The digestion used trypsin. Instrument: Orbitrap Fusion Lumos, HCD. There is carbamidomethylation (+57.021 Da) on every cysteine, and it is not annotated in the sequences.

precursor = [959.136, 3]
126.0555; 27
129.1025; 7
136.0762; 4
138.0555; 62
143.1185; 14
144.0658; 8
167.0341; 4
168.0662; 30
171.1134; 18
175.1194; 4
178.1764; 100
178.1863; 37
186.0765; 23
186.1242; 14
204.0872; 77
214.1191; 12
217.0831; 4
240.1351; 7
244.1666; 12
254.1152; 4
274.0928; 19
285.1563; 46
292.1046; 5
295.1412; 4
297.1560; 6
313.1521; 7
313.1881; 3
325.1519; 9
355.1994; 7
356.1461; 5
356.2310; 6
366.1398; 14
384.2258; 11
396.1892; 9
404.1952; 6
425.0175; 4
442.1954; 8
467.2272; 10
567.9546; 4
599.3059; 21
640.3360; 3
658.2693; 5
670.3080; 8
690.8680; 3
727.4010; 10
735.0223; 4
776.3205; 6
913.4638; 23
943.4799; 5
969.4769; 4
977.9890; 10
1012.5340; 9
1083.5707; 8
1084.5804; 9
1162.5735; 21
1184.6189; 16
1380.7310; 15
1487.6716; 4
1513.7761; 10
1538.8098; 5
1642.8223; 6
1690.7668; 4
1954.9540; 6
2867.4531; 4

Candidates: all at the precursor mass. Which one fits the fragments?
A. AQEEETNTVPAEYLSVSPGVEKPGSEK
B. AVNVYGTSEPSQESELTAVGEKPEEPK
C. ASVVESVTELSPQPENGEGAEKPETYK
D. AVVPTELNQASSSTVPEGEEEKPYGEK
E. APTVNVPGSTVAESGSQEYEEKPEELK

Candidate B, AVNVYGTSEPSQESELTAVGEKPEEPK. A count of matched b and y ions gives 0 for A, 14 for B, 0 for C, 2 for D and 0 for E.

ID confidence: 99%
Peak labels:
285.1563 → b3
913.4638 → y8
599.3059 → y5
171.1134 → b2
1184.6189 → y11
143.1185 → a2
244.1666 → y2
384.2258 → b4
977.9890 → y18++
727.4010 → y6
1513.7761 → y14
1012.5340 → y9
1084.5804 → y10 isotope
1083.5707 → y10
442.1954 → internal-EPSQ
129.1025 → y1-H2O
355.1994 → y3-H2O
313.1521 → internal-PSQ
1954.9540 → y18
356.2310 → a4
1642.8223 → y15
356.1461 → internal-PEE
658.2693 → internal-PSQESE
969.4769 → y18-NH3++
136.0762 → imm. Y
295.1412 → internal-PSQ-H2O
313.1881 → internal-VNV